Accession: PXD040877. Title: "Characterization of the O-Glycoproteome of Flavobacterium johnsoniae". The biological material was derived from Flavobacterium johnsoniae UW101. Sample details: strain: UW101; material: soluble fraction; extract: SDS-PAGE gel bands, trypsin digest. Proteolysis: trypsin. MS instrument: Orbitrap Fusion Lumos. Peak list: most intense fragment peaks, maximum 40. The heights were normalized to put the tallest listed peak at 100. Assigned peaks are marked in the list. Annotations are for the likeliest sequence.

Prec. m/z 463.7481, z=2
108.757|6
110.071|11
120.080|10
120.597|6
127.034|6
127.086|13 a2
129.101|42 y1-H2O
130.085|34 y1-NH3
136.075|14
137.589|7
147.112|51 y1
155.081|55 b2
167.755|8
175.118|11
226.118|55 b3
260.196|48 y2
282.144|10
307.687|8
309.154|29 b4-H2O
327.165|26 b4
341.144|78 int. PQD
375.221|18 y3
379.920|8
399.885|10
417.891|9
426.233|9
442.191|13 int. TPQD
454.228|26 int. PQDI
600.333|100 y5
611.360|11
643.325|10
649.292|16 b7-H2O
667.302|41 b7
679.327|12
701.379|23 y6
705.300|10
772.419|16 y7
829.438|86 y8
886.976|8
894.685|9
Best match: PGATPQDIK
Match confidence: 0.99
Competing matches: none found
Calculated monoisotopic mass: 925.4869 Da | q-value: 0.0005 | Protein: Copper-exporting ATPase (Fjoh_2536, A5FGV9) | Position in protein: 53-61 | Protein's organism: Flavobacterium johnsoniae | Measured neutral mass: 925.482 Da | Cleavage: one end was not made by the enzyme | Residues the ladder does not order: P5-Q6